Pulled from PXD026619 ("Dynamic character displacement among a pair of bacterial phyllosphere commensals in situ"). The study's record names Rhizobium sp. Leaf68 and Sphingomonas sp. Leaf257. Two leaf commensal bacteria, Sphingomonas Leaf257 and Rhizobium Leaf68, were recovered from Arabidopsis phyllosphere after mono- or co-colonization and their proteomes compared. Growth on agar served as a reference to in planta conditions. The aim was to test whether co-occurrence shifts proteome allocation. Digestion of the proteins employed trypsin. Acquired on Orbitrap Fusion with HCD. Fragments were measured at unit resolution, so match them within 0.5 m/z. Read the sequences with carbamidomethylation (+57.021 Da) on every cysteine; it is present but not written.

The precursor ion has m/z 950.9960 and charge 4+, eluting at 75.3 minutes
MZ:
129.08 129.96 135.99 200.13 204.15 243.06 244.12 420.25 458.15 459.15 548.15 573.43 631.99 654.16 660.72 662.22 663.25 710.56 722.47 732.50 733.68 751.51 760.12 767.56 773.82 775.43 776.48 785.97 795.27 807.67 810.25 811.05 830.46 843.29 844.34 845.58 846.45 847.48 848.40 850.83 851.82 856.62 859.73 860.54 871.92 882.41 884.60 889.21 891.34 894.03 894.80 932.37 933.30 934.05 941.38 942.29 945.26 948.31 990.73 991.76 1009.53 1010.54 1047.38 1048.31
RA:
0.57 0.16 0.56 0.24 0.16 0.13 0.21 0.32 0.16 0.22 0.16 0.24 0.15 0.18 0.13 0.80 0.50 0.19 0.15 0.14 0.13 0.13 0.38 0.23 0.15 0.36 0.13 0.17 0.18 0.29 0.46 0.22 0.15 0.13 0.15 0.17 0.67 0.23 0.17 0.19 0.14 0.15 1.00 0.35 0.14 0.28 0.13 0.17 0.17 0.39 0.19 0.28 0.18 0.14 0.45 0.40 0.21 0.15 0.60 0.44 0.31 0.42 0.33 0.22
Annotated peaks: 859.73 b18++, 662.22 y6+, 846.45 y8+, 990.73 b20++, 129.08 y1-H2O+, 135.99 immonium Y, 810.25 b17++, 941.38 b19++, 894.03 b26+++, 775.43 y7+, 1047.38 b21++ or b30+++, 420.25 y4+, 1009.53 y9+, 200.13 b2+, 204.15 y2+, 548.15 y5+, 631.99 b13++, 776.48 y7+ isotope
Proposed sequence: AKPSGPLRGSPTIANGNVYVLTQDNQLYAINQTDGK (confidence 0.99)
Elemental formula: C165H266N48O55; Calculated mass: 3799.9493 Da; Mass error: +1.5 ppm; Observed mass: 3799.955 Da; Order not fixed by the main ion series: A1-K2, P3-I13, A14-N17, L21-Q26, T33-D34, G35-K36